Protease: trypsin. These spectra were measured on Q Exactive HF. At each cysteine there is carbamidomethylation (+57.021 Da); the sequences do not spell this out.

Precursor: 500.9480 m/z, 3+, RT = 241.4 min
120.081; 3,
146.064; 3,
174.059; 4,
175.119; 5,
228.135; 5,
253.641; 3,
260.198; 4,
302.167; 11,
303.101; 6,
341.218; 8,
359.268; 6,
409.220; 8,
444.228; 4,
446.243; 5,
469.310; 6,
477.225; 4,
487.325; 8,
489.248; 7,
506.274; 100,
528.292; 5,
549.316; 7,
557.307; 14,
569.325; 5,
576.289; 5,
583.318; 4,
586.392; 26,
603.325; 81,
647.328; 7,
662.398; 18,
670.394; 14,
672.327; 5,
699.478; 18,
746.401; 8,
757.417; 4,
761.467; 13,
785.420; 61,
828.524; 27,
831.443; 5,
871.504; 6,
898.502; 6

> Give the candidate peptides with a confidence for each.
* KEWLLDLPPFSR - 99%

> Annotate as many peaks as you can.
506.274 y4, 603.325 y5, 785.420 b6, 670.394 b5, 557.307 b4, 302.167 y5^2, 409.220 y3, 489.248 y4-NH3, 898.502 b7, 175.119 y1, 831.443 y7, 444.228 b3, 253.641 y4^2, 120.081 imm F

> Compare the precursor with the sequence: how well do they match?
The calculated m/z is 500.9452, so the error is +5.7 ppm.

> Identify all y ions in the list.
y1, y3, y4, y5 and y7.